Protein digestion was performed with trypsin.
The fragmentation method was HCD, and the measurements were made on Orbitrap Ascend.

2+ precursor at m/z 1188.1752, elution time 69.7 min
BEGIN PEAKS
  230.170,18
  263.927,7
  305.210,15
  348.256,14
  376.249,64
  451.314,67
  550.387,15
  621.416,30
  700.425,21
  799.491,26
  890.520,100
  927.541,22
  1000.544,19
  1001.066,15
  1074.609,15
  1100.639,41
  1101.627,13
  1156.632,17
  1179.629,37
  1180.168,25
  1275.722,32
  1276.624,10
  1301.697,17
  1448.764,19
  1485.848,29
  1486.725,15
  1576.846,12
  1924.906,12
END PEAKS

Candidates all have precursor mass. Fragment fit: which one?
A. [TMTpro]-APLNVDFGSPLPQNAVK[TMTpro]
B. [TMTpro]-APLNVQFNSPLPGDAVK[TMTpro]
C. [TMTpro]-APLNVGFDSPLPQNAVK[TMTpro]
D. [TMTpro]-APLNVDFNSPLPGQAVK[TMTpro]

B ([TMTpro]-APLNVQFNSPLPGDAVK[TMTpro]). For the b and y ions, the match counts are 8 for A, 13 for B, 8 for C and 8 for D.

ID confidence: 99%
Peak annotations: y1 at 451.314, y2 at 550.387, y3 at 621.416, y6 at 890.520, y8 at 1100.639, y11 at 1448.764, y12 at 1576.846, y16^2+ at 1000.544, b1 at 376.249, b4 at 700.425, b5 at 799.491, b6 at 927.541, b7 at 1074.609, b9 at 1275.722, b11 at 1485.848, a1 at 348.256, cleaved tag at 305.210